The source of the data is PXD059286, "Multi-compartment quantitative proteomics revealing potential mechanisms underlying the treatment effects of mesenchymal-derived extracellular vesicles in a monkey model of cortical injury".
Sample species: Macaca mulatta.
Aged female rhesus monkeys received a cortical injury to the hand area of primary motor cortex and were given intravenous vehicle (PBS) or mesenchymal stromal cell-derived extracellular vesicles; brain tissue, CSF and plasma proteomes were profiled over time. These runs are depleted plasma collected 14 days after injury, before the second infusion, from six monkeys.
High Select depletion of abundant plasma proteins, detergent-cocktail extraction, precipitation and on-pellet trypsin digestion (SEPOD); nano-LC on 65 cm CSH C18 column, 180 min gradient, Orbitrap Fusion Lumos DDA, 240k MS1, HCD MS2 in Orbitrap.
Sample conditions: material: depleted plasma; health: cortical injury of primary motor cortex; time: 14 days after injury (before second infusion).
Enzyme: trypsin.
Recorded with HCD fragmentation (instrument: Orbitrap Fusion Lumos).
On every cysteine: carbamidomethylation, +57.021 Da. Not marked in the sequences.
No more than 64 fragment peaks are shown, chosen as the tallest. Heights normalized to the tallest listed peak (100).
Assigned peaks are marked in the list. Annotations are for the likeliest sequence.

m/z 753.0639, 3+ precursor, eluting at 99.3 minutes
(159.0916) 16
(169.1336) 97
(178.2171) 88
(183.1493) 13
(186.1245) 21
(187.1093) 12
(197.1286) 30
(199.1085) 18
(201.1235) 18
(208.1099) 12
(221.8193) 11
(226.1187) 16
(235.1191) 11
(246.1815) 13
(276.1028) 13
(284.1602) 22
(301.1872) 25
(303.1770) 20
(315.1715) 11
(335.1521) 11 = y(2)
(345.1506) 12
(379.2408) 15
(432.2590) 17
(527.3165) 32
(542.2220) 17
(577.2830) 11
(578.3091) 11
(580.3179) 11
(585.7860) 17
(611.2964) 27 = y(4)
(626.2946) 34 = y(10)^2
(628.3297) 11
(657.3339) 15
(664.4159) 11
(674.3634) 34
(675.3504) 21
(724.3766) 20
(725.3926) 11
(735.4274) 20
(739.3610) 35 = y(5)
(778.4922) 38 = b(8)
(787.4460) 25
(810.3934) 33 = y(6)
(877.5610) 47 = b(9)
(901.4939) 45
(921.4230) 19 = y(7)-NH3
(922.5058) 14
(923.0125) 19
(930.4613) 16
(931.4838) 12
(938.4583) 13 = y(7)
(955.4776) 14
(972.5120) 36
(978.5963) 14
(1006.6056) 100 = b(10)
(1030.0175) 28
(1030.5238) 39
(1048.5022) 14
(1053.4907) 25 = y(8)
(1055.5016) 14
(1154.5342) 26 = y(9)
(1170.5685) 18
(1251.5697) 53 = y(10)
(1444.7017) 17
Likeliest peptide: GGILRLPAVEPTDQAQYLCR
Probability correct: 99%
Mods: only the fixed ones
Molecular formula: C98H161N29O30S
Monoisotopic mass: 2256.1685 Da
Precursor mass error: +0.6 ppm
Intensity explained: 30%